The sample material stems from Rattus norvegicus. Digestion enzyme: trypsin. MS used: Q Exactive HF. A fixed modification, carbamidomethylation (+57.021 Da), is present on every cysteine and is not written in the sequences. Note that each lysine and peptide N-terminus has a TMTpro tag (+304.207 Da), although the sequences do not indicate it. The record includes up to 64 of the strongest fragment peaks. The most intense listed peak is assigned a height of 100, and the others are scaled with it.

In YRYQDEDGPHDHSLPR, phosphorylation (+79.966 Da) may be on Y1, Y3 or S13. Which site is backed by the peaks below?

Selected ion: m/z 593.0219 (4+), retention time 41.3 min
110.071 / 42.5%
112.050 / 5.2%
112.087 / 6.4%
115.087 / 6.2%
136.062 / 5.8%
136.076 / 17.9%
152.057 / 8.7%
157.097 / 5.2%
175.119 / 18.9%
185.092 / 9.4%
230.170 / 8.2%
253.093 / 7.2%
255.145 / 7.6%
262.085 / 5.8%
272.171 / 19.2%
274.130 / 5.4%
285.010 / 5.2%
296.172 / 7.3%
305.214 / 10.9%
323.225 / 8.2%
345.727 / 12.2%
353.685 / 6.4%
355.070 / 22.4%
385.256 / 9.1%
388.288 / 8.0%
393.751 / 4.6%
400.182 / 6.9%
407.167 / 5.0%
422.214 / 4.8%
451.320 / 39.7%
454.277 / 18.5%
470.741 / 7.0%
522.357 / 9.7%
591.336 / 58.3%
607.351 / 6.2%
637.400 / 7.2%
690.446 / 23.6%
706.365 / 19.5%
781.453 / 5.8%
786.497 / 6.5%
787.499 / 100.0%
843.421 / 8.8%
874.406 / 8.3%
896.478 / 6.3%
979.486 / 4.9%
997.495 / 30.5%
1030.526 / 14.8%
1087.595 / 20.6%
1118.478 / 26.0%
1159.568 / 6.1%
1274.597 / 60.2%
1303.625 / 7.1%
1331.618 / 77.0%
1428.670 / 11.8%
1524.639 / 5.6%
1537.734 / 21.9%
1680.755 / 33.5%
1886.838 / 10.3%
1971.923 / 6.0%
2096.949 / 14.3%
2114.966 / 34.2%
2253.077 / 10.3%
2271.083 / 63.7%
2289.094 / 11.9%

b7 at 1274.597, b8 at 1331.618 and b11 at 1680.755 can be matched with the modification on S13, but not with it on Y3. The modification must be on S13, not on Y1, to fit b7 at 1274.597, b8 at 1331.618 and b11 at 1680.755. S13 bears the modification, and the peptide is YRYQDEDGPHDHS[Phospho]LPR.

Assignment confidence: 99%
Interpreted peaks: 110.071 = immonium H, 112.087 = immonium R-NH3, 136.076 = immonium Y, 175.119 = y1, 253.093 = int HD, 255.145 = y2-NH3, 272.171 = y2, 296.172 = y5-H3PO4(2+), 305.214 = whole tag, 353.685 = y6-H3PO4(2+), 385.256 = y3, 407.167 = int DGPH, 422.214 = y7-H3PO4(2+), 454.277 = y4-H3PO4, 470.741 = y8-H3PO4(2+), 591.336 = y5-H3PO4, 607.351 = b2-NH3, 706.365 = y6-H3PO4, 843.421 = y7-H3PO4, 997.495 = y9-H3PO4, 1030.526 = b5, 1159.568 = b6, 1274.597 = b7, 1303.625 = a8, 1331.618 = b8, 1428.670 = b9, 1680.755 = b11, 1886.838 = b13-H3PO4